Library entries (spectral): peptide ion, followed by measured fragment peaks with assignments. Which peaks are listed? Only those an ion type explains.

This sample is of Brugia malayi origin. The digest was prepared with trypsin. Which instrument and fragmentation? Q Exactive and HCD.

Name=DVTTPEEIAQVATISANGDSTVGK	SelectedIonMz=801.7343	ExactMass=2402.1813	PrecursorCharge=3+
# ProductMz;RA;annotation
1149.560;75;y12
1048.522;117;y11
994.498;84;y20++ isotope
993.993;59;y20++
935.437;384;y10
848.403;208;y9
777.367;162;y8
668.321;109;PEEIAQ internal
663.325;117;y7
540.264;89;PEEIA internal
491.280;116;y5
469.226;176;PEEI internal
404.248;82;y4
399.185;278;b4-H2O
356.143;492;PEE internal
316.149;106;b3
313.186;60;IAQ internal
303.201;84;y3
298.138;329;b3-H2O
215.101;277;b2
204.133;260;y2
187.107;999;a2
186.123;110;y2-H2O
147.112;185;y1
130.086;178;y1-NH3
129.102;277;y1-H2O
102.055;71;imm(E)
101.071;115;imm(Q)
How sure: 0.99

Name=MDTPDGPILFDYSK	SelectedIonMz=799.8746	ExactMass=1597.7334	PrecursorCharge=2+
# ProductMz;RA;annotation
1352.656;50;y12
1251.621;612;y11
1154.568;212;y10
1039.542;399;y9
982.520;239;y8
885.469;60;y7
790.865;197;precursor-H2O++
772.384;383;y6
676.837;437;y12++
667.832;315;y12-H2O++
659.299;430;y5
626.314;959;y11++
617.307;83;y11-H2O++
599.205;54;b6-H2O
593.327;89;PDGPIL internal
586.320;48;PILFD internal
512.232;341;y4
480.243;139;PDGPI internal
397.206;375;y3
383.191;68;DGPI internal
381.248;46;GPIL internal
376.185;149;LFD internal
367.159;76;PDGP internal
348.120;455;b3
330.110;57;b3-H2O
324.227;83;PIL internal
314.133;71;DTP internal
296.123;160;DTP-H2O internal
279.096;43;DY internal
270.107;395;PDG internal
268.164;180;GPI internal
263.101;107;FD internal
261.158;72;LF internal
251.101;156;YS internal
247.074;999;b2
235.107;43;FD-CO internal
234.144;501;y2
233.164;68;LF-CO internal
223.107;46;YS-CO internal
219.079;396;a2
217.081;188;DT internal
216.133;168;y2-H2O
213.086;390;PD internal
211.143;241;PI internal
199.107;96;TP internal
199.070;55;DT-H2O internal
185.091;215;PD-CO internal
183.148;533;PI-CO internal
181.096;82;TP-H2O internal
171.112;124;TP-CO internal
155.081;283;GP internal
147.112;294;y1
136.075;708;imm(Y)
130.086;226;y1-NH3
129.102;372;y1-H2O
127.086;163;GP-CO internal
120.080;310;imm(F)
104.053;419;imm(M)
How sure: 0.99